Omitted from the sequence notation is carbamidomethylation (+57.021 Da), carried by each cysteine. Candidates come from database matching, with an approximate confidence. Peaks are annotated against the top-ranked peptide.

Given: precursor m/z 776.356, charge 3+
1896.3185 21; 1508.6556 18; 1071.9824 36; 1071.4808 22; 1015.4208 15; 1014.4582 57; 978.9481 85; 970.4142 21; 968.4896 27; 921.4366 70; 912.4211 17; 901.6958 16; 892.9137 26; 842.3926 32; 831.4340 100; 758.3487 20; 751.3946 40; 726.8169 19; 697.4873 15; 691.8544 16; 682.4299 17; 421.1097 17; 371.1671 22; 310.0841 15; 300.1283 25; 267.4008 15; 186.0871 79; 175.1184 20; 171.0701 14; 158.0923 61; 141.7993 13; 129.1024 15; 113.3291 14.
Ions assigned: 831.4340 y8, 978.9481 y19++, 186.0871 b2, 921.4366 y18++, 158.0923 a2, 1014.4582 y20++, 1071.9824 y21++ isotope, 842.3926 y16++, 968.4896 y9, 892.9137 y17++, 300.1283 b3, 371.1671 b4, 1071.4808 y21++, 175.1184 y1, 912.4211 y18-H2O++, 691.8544 y13++
Peptide: NANADGTEGDTAELHPASESGKR
Estimated confidence: highly likely
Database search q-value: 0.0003; Protein match: Uncharacterized protein (AXG93_2265s1120, A0A176WDM4); Protein's organism: Marchantia polymorpha; Measured neutral mass: 2326.046 Da; Order not fixed by the main ion series: N1-A2, E8-D10, T11-L14, P16-K22

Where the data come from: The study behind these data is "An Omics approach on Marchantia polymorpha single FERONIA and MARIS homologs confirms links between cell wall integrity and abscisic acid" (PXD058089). Sample species: Marchantia polymorpha. Sample conditions: run type: fraction series; material: thallus with rhizoids; pooled conditions: Tak-1, Tak-2, Mpfer-1, Mpmri-1; extract: strong cation exchange fractionation; fraction: SCX fraction 6. Enzymatic digestion was performed using trypsin. The instrument was Q Exactive Plus, and the fragmentation method was HCD.